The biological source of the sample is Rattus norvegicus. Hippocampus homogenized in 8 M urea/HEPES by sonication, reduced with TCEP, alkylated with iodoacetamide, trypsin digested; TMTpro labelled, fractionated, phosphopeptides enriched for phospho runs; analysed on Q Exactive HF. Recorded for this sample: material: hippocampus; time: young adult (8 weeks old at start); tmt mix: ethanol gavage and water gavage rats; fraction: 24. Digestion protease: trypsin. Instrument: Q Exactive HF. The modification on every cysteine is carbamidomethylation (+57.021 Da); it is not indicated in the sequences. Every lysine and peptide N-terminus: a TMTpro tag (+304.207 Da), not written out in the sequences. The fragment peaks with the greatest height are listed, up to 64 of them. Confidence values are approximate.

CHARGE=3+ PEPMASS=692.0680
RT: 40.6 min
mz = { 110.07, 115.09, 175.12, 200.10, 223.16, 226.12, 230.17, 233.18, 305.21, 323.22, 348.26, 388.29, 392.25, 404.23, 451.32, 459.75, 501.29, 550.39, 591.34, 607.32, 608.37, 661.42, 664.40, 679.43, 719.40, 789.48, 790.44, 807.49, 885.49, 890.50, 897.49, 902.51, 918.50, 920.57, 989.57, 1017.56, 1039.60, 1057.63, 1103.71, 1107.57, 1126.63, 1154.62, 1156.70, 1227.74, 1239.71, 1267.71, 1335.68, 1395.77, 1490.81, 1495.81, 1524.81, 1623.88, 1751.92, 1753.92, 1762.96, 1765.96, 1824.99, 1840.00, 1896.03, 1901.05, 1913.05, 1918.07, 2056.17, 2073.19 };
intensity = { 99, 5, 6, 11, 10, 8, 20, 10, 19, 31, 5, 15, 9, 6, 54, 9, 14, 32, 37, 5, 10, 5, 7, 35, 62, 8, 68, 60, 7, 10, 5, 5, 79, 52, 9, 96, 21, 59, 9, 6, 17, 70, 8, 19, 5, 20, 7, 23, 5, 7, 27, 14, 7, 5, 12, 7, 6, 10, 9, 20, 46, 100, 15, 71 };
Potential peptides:
#1 SQAQAQVHLQEVK	very strong, 99%
Modified residues: only the fixed ones
Elemental formula: C78[13C]14H154N22[15N]4O27
Precursor mass error: -0.3 ppm
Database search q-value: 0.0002
Taxon: Rattus norvegicus
Precursor neutral mass: 2073.182 Da
Order not shown by the fragments: Q2-A3
Peak annotations: imm(H) at 110.07, int. QA at 200.10, cleaved tag at 305.21, b1 at 392.25, y1 at 451.32, y2 at 550.39, b3 at 591.34, y3-18 at 661.42, y3 at 679.43, b4 at 719.40, y4-18 at 789.48, b5 at 790.44, y4 at 807.49, a6 at 890.50, b6 at 918.50, y5 at 920.57, a7 at 989.57, b7 at 1017.56, y6 at 1057.63, a8 at 1126.63, b8 at 1154.62, y7 at 1156.70, a9 at 1239.71, b9 at 1267.71, b10 at 1395.77, b11 at 1524.81, b12 at 1623.88